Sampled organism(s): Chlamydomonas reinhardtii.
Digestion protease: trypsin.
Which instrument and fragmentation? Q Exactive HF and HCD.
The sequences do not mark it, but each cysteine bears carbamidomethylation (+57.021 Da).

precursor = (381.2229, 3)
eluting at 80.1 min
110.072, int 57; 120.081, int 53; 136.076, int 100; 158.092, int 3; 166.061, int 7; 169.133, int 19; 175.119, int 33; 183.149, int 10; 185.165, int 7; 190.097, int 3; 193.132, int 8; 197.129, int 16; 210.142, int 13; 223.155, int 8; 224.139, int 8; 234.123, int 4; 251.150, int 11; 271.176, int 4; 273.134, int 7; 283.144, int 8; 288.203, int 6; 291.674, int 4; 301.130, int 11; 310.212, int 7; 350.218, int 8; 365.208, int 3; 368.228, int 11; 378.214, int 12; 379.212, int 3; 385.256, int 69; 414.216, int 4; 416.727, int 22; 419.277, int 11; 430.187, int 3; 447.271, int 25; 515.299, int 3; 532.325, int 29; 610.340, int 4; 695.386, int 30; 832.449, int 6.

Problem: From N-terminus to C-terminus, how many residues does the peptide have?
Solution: Number of residues: 9.

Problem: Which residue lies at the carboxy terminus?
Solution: Arginine [R].

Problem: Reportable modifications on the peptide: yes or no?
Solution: None to report.

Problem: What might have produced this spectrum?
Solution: PVIHYFPIR (0.99)

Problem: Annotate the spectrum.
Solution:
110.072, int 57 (imm(H)); 120.081, int 53 (imm(F)); 136.076, int 100 (imm(Y)); 158.092, int 3 (y(1)-NH3); 166.061, int 7 (?); 169.133, int 19 (a(2)); 175.119, int 33 (y(1)); 183.149, int 10 (?); 185.165, int 7 (?); 190.097, int 3 (?); 193.132, int 8 (y(3)++); 197.129, int 16 (b(2)); 210.142, int 13 (?); 223.155, int 8 (int(IH-CO)); 224.139, int 8 (b(4)++); 234.123, int 4 (?); 251.150, int 11 (int(IH)); 271.176, int 4 (y(2)-NH3); 273.134, int 7 (int(HY-CO)); 283.144, int 8 (?); 288.203, int 6 (y(2)); 291.674, int 4 (?); 301.130, int 11 (int(HY)); 310.212, int 7 (b(3)); 350.218, int 8 (int(VIH)); 365.208, int 3 (?); 368.228, int 11 (y(3)-NH3); 378.214, int 12 (?); 379.212, int 3 (?); 385.256, int 69 (y(3)); 414.216, int 4 (int(IHY)); 416.727, int 22 (y(6)++); 419.277, int 11 (a(4)); 430.187, int 3 (?); 447.271, int 25 (b(4)); 515.299, int 3 (y(4)-NH3); 532.325, int 29 (y(4)); 610.340, int 4 (b(5)); 695.386, int 30 (y(5)); 832.449, int 6 (y(6)).

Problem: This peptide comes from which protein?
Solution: glutathione transferase (CHLRE_17g742300v5, A0A2K3CRU8), residues 4 to 12.

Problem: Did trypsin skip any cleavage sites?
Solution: No missed cleavages.

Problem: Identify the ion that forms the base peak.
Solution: m/z 136.076: imm(Y), the immonium ion of tyrosine.

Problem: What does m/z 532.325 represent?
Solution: The peak at m/z 532.325 is assigned to y(4), which represents the last 4 residues (FPIR), charge 1+.